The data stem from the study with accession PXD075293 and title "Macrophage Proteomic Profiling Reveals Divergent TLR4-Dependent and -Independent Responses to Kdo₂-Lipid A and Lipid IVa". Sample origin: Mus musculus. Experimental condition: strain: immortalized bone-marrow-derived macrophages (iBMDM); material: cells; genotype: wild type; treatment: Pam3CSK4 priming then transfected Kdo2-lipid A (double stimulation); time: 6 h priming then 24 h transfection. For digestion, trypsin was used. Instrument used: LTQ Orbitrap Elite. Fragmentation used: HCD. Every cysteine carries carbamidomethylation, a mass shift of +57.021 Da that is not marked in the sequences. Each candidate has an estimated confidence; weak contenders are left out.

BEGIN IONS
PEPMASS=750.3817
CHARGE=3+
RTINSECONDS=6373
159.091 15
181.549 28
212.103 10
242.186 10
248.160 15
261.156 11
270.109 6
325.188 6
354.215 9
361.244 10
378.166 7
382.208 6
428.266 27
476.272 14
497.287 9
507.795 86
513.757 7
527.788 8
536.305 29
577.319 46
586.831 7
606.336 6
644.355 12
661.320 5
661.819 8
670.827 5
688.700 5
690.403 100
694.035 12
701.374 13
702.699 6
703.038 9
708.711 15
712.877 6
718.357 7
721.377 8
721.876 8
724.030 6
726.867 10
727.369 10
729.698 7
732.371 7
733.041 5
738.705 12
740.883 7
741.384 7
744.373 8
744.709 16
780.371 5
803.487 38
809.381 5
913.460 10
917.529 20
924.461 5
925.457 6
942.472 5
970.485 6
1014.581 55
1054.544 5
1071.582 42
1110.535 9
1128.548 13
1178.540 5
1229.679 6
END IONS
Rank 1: KIWCFGP[Oxidation]DGTGPNILTDITK, probability 35%; else KIW[Oxidation]CFGPDGTGPNILTDITK, probability 25%
Ion assignments (top candidate): [(159.091, "imm. W"), (212.103, "int(PN)"), (242.186, "b2"), (248.160, "y2"), (325.188, "int(PNI)"), (361.244, "y3"), (382.208, "int(GPNI)"), (428.266, "b3"), (476.272, "y4"), (507.795, "y9++"), (527.788, "y10-NH3++"), (536.305, "y10++"), (577.319, "y5"), (586.831, "y11++"), (606.336, "y12-H2O++"), (690.403, "y6"), (744.373, "parent-H2O+++"), (744.709, "parent-NH3+++"), (780.371, "b14++"), (803.487, "y7"), (917.529, "y8"), (1014.581, "y9"), (1178.540, "b10"), (1229.679, "y12")]